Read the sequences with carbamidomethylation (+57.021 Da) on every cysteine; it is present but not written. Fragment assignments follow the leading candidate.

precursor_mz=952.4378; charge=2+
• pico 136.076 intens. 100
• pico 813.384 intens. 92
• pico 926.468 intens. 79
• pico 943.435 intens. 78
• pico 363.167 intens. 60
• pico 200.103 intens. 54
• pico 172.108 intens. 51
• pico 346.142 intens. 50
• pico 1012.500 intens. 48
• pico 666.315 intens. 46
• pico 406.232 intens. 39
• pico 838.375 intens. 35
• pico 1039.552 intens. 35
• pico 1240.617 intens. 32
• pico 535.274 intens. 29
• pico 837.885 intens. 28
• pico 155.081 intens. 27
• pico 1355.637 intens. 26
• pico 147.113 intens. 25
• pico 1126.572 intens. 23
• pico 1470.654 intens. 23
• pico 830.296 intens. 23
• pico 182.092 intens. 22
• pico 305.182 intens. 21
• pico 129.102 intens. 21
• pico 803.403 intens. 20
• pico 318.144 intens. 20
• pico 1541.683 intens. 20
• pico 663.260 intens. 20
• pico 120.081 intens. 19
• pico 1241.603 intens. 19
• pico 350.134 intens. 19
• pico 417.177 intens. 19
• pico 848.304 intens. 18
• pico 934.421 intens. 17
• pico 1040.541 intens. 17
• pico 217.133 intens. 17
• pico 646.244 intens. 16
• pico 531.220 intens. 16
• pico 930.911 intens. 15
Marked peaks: 147.113 = y1 | 305.182 = y3 | 406.232 = y4 | 535.274 = y5 | 666.315 = y6 | 813.384 = y7 | 926.468 = y8 | 1039.552 = y9 | 1240.617 = y11 | 200.103 = b2 | 363.167 = b3 | 129.102 = y1-H2O | 182.092 = b2-H2O | 346.142 = b3-NH3 | 417.177 = b4-NH3 | 531.220 = b5-H2O | 646.244 = b6-H2O | 848.304 = b8-NH3 | 172.108 = a2 | 943.435 = p-H2O²⁺ | 350.134 = int. YAD | 120.081 = immonium F | 136.076 = immonium Y
Peptide call: QAYADDNSLLFMETSAK
Estimated probability: 90%
Alternatives: -
Mods: none
Molecular formula: C82H126N20O30S
Theoretical neutral mass: 1902.8669 Da
Backbone bonds with an ion: 11 of 16
Measured neutral mass: 1902.861 Da

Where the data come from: Taxon: Homo sapiens. Conditions of this sample: material: colorectal tissue, microdissected cells (FFPE); clinical group: cancer. Note that fragmentation was by HCD.